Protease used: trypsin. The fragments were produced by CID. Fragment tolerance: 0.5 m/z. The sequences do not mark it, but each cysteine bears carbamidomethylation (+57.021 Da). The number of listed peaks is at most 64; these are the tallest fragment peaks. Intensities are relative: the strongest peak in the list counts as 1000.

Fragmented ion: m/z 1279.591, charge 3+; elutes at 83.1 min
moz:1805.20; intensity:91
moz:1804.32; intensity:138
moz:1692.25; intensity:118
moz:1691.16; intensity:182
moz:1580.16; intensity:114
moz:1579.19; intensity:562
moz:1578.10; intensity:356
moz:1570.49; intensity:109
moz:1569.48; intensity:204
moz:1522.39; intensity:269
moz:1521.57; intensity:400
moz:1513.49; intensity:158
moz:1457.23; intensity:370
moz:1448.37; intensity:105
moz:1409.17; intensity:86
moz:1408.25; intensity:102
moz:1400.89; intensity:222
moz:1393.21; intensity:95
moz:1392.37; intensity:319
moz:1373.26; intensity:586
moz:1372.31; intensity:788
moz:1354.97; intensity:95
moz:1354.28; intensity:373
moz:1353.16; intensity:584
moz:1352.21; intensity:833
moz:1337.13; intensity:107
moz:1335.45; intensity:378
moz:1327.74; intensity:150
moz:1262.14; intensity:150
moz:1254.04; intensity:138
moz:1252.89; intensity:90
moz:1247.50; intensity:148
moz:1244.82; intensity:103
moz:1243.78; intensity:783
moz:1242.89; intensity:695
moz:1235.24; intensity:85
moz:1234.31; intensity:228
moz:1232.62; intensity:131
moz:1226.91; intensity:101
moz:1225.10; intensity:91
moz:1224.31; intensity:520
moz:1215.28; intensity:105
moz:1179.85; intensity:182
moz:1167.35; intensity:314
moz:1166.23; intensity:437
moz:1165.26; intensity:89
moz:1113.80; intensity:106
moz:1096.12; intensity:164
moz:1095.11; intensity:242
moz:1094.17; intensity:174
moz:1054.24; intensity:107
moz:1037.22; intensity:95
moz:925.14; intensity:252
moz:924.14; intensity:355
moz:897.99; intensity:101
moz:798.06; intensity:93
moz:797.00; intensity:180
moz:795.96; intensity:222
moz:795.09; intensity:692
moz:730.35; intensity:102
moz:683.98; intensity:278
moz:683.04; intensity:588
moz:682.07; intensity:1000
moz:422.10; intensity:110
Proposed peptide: LIGPNGEENEIDAPDDSYILDSAENAGLELPYSCR - probable, 90%
Mods: only the fixed ones
Theoretical neutral mass: 3835.7371 Da
Backbone bonds with an ion: 10 of 34
Stretches of unproven order: L1-E10, D12-A13, P14-S22, E24-N25, L28-E29, P31-R35
Fragment annotation: 682.07 = y5, 795.09 = y6, 1037.22 = y8, 1094.17 = y9, 1165.26 = y10, 1408.25 = y12, 1242.89 = y22^2+, 1392.37 = y25^2+, 1166.23 = b11, 1179.85 = b22^2+, 1215.28 = b23^2+, 1372.31 = b26^2+, 1400.89 = b27^2+, 1521.57 = b29^2+, 1578.10 = b30^2+, 924.14 = y7 or b9, 1234.31 = y22-17^2+ or y22-18^2+, 1457.23 = y26^2+ or b28^2+, 795.96 = y6 13C, 1167.35 = b11 13C, 1409.17 = y12 13C